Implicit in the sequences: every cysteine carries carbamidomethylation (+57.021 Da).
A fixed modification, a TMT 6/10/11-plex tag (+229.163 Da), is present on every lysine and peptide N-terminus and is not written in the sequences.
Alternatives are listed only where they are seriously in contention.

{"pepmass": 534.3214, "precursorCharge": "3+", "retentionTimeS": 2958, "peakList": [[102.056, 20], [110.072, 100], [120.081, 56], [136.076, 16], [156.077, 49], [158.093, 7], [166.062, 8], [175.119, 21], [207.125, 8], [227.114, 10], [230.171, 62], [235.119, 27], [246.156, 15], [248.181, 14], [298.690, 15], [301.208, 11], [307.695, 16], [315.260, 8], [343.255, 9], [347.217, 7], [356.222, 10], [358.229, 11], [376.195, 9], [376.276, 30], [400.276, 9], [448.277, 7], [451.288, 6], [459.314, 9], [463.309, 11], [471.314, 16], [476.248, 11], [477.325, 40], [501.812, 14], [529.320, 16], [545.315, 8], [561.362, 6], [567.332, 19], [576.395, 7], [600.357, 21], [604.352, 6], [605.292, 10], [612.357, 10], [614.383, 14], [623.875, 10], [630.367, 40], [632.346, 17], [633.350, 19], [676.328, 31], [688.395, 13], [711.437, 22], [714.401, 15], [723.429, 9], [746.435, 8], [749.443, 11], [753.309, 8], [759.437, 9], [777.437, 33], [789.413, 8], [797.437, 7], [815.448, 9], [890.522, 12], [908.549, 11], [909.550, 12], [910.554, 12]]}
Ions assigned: {"102.056": "immonium E", "110.072": "immonium H", "120.081": "immonium F", "207.125": "internal-PH-28", "230.171": "whole tag", "235.119": "internal-PH", "298.690": "y3-18(2+)", "301.208": "b1", "307.695": "y3(2+)", "347.217": "y4-18(2+)", "356.222": "y4(2+)", "376.276": "y1", "400.276": "b2", "459.314": "y2-18", "477.325": "y2", "529.320": "b3", "612.357": "b4-18", "614.383": "y3", "630.367": "b4", "711.437": "y4", "749.443": "a5", "777.437": "b5", "890.522": "b6"}
Sequence: AVETFLPHTK (prob. 0.99)
Mods: only the fixed ones
Formula: C69[13C]8H123N15[15N]2O19
Mass error: +2.1 ppm
Matched intensity: 53%
Backbone bonds with an ion: 9 of 9
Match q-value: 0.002
Taxon: Oreochromis niloticus
Observed mass: 1599.942 Da
Another precursor seems to contribute: GALENTLAETEAR [z=3] - y1 175.119, y2 246.156, b2 358.229, b3 471.314, y4 476.248, b4 600.357, y5 605.292, y6 676.328, b5 714.401, y7 789.413, b6 815.448

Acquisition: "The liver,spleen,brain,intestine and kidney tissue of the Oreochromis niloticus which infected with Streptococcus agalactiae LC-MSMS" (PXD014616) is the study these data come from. organism=Oreochromis niloticus niloticus. Tissue lysis in urea/SDS, reduction, alkylation, trypsin digestion, TMT labelling, pooling, high-pH reversed-phase fractionation, then nanoLC C18 with Q Exactive MS/MS (m/z 350-1300). Experimental condition: fraction: 5. The protease here was trypsin. Instrument = Q Exactive; fragmentation = HCD.